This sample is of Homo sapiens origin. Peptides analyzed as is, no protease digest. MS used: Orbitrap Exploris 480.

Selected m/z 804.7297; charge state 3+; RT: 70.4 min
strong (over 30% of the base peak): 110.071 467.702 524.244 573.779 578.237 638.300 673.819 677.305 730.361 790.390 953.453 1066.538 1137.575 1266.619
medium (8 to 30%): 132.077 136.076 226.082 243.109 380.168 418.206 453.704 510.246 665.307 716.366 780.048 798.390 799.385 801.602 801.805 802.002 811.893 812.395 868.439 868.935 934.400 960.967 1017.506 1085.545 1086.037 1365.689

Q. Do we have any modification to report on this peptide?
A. Yes, specifically carbamidomethylation on C5 and carbamidomethylation on C17.

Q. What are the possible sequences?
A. NQHLC[Carbamidomethyl]GSHLVEALYLVC[Carbamidomethyl]GERG
Chance of being right: 0.90

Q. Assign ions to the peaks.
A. 673.819 (b12^2) | 953.453 (y8) | 790.390 (y7) | 677.305 (y6) | 467.702 (b8^2) | 638.300 (b11^2) | 524.244 (b9^2) | 1266.619 (y11) | 730.361 (b13^2) | 578.237 (y5) | 573.779 (b10^2) | 1066.538 (y9) | 110.071 (imm. H) | 1137.575 (y10) | 812.395 (b14^2+i) | 811.893 (b14^2) | 1365.689 (y12) | 868.935 (b15^2+i) | 418.206 (y4) | 868.439 (b15^2) | 380.168 (b3) | 243.109 (b2) | 136.076 (imm. Y) | 665.307 (b12-NH3^2) | 934.400 (b8) | 226.082 (b2-NH3)

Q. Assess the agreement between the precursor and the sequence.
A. The deviation from the calculated m/z of 804.7231 is +8.2 ppm.

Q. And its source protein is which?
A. Insulin, isoform 2 (INS-IGF2, F8WCM5), residues 27 to 47 (shared; other genes: 1).

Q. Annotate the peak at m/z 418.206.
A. You are looking at y4 at m/z 418.206, which corresponds to the last 4 residues (GERG), charge 1+.